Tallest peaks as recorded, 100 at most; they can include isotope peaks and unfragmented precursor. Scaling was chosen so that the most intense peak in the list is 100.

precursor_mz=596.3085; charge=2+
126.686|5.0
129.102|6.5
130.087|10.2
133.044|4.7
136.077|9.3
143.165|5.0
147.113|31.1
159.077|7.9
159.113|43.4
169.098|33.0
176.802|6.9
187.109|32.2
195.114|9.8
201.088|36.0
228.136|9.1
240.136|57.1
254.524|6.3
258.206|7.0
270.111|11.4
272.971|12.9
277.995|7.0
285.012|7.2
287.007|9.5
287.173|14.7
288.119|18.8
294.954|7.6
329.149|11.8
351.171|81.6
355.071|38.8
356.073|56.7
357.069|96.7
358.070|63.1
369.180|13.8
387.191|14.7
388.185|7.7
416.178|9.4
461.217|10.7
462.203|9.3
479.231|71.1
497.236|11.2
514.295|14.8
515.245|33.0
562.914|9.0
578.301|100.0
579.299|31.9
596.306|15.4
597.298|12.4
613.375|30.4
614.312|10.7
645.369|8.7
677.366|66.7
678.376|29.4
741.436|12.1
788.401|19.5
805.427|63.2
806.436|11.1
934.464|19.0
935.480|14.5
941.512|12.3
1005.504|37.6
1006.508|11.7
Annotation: 147.11 y1 | 351.17 y3 | 479.23 y4 | 578.30 y5 | 677.37 y6 | 805.43 y7 | 934.46 y8 | 1005.50 y9 | 187.11 b2 | 387.19 b4 | 515.25 b5 | 614.31 b6 | 129.10 y1-H2O | 130.09 y1-NH3 | 287.17 y3-CH4SO | 461.22 y4-H2O | 462.20 y4-NH3 | 788.40 y7-NH3 | 941.51 y9-CH4SO | 169.10 b2-H2O | 240.14 b3-H2O | 369.18 b4-H2O | 497.24 b5-H2O | 159.11 a2 | 596.31 parent(2+) | 159.08 internal SA | 201.09 internal AE | 228.14 internal QV | 270.11 internal SAE-H2O | 288.12 internal SAE | 329.15 internal AEQ | 416.18 internal SAEQ | 579.30 y5+i | 806.44 y7+i | 1006.51 y9+i
First choice: VSAEQVVQGM[Oxidation]K (very high, 99%)
Modified residues: oxidation on M10 | Theoretical neutral mass: 1190.5965 Da | Order not fixed by the main ion series: V1-S2, G9-M10

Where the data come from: The sample analysed here came from Homo sapiens. Acquired with HCD fragmentation.